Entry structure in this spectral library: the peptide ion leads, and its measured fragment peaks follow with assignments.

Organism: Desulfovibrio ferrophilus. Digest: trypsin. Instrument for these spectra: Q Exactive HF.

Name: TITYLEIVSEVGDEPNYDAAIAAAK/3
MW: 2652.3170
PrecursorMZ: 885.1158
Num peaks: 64
185.936 21
186.935 24
187.144 75 a2
192.069 16
201.124 11 y2-NH3
209.113 22
212.103 34 int(PN)
215.139 48 b2
217.082 23 int(SE)
218.150 23 y2
224.040 17
243.135 19 int(LE)
272.124 18 int(VGD)
289.188 24 y3
298.140 13 int(VSE-H2O)
298.175 24 b3-H2O
316.151 18 int(VSE)
316.189 16 b3
323.137 13
334.177 14
336.114 17
338.094 12
360.224 43 y4
375.168 15 int(PNY)
378.203 13 int(ITY)
445.379 11
461.239 19 b4-H2O
473.309 20 y5
479.258 18 b4
488.193 15
490.194 13 int(PNYD)
491.238 50
491.735 57
499.750 56
500.248 71
507.242 16 int(TYLE)
544.345 20 y6
552.792 51 y11^2+
592.337 13 b5
610.311 12
615.379 27 y7
617.240 11
620.333 12
632.271 18 int(PNYDAA)
654.360 12
685.352 20
703.367 48 b6-H2O
712.384 20
721.384 19 b6
730.403 41 y8
745.352 13
797.346 13
802.427 13
816.436 23 b7-H2O
817.451 19
834.470 18 b7
870.393 35
893.465 28 y9
894.480 19
919.437 15
1104.574 100 y11
1234.587 12
1405.645 24 y14
1406.642 28 y14 iso1
Assignment confidence: 0.99

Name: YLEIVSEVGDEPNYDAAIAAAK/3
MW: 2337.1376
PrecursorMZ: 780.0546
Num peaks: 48
173.053 16
184.108 28 int(PN-CO)
209.039 19
212.103 76 int(PN)
217.082 51 int(SE)
218.150 41 y2
243.133 34 int(LE)
249.159 83 a2
256.122 14
272.123 19 int(VGD)
277.155 80 b2
282.110 15
289.188 36 y3
298.138 21 int(VSE-H2O)
302.098 23 int(GDE)
313.123 21
316.150 27 int(VSE)
326.883 32
339.784 13
356.216 17 int(LEI)
360.222 60 y4
400.772 16
401.168 26 int(EVGD)
406.196 100 b3
473.306 39 y5
475.220 18
491.283 24 a4
514.257 24
519.276 37 b4
544.347 26 y6
552.789 28 y11^2+
590.351 20 a5
615.381 52 y7
618.356 23 b5
620.450 26
632.256 16
721.331 17
730.413 100 y8
762.380 17
786.724 14
816.392 21
834.421 17 b7
893.471 69 y9
980.115 14
1007.513 52 y10
1087.552 19
1101.524 15
1104.566 91 y11
Assignment confidence: 0.99